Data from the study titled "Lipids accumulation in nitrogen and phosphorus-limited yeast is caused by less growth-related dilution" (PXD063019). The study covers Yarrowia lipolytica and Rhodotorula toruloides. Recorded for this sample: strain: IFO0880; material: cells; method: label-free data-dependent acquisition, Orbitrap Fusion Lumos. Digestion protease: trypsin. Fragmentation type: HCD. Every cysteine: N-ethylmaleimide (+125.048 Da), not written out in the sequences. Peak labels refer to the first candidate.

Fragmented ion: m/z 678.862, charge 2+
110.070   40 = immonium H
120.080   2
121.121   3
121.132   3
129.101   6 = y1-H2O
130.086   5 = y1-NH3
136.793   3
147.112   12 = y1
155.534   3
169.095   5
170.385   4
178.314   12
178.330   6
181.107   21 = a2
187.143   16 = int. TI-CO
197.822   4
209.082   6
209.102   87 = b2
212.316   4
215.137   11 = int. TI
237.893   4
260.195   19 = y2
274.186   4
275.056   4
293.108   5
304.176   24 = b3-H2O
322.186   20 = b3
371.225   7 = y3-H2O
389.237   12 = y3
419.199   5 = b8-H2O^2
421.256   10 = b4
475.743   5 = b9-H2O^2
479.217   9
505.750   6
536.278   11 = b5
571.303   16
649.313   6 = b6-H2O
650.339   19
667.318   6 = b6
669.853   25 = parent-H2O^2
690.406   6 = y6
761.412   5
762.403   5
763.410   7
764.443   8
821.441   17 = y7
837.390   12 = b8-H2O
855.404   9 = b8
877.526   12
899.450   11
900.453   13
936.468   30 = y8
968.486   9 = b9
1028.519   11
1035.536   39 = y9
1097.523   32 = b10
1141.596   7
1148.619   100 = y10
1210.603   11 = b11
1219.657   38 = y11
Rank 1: HALVDMSTIELK
Conf.: near certain, 99%
Elemental formula: C59H101N15O19S | Calculated mass: 1355.7119 Da | Matched intensity: 77% | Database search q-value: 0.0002